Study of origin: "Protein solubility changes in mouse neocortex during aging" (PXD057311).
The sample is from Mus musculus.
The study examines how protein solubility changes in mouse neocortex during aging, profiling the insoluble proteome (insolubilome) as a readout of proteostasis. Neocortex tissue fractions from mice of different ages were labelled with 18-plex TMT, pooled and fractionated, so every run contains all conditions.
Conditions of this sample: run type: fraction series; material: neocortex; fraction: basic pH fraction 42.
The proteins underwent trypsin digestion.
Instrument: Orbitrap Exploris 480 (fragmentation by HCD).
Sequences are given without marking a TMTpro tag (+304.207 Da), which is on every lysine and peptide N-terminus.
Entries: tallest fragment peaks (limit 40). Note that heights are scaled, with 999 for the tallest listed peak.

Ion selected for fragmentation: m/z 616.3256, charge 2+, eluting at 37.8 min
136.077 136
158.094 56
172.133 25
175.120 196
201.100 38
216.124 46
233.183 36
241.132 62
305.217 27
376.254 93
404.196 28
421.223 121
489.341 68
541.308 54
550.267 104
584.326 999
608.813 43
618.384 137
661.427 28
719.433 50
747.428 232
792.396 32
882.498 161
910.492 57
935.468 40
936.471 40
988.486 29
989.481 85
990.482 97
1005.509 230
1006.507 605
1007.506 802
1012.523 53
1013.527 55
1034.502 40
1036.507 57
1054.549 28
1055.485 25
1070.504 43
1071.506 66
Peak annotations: 175.120 (y1 +R); 376.254 (b1 +A); 489.341 (b2 +I); 618.384 (b3 +E); 747.428 (b4 +E); 910.492 (b5 +Y); 158.094 (y1-NH3); 421.223 (y3-CH4SO); 550.267 (y4-CH4SO); 792.396 (y6-CH4SO); 719.433 (a4); 882.498 (a5); 584.326 (precursor-CH4SO++); 136.077 (imm Y); 305.217 (cleaved tag)
Best match: AIEEYM[+15.9949]R, probability 99%
Modified residues: oxidation on M6; Molecular formula: C47[13C]7H87N11[15N]2O17S; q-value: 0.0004; Protein: Ras/Rap GTPase-activating protein SynGAP (Syngap1, F6SEU4); Order not shown by the fragments: none